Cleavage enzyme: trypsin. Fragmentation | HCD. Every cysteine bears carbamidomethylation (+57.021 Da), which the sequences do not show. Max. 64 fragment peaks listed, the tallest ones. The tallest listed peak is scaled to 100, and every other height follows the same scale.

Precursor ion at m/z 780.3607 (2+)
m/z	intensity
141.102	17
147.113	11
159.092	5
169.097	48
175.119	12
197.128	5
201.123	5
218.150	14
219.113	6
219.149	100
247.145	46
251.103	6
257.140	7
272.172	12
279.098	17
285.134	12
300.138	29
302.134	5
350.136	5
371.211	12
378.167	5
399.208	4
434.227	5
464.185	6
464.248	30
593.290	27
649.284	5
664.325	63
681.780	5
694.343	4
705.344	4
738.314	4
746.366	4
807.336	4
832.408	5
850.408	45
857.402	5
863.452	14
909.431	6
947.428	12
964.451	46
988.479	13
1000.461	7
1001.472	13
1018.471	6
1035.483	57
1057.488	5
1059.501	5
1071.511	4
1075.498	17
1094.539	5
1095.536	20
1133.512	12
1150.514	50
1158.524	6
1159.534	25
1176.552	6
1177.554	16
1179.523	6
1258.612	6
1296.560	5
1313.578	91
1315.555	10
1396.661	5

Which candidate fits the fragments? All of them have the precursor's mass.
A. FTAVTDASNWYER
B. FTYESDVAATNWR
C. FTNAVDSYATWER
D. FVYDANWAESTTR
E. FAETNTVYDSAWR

Answer: D

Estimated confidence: firm
Fragment matches:
* 175.119 = y1+
* 464.248 = y4+
* 593.290 = y5+
* 664.325 = y6+
* 850.408 = y7+
* 964.451 = y8+
* 1035.483 = y9+
* 1150.514 = y10+
* 1313.578 = y11+
* 247.145 = b2+
* 947.428 = y8-NH3+
* 1296.560 = y11-NH3+
* 219.149 = a2+
* 251.103 = YD-CO internal
* 279.098 = YD internal
* 350.136 = YDA internal
* 378.167 = VYD internal
* 159.092 = imm(W)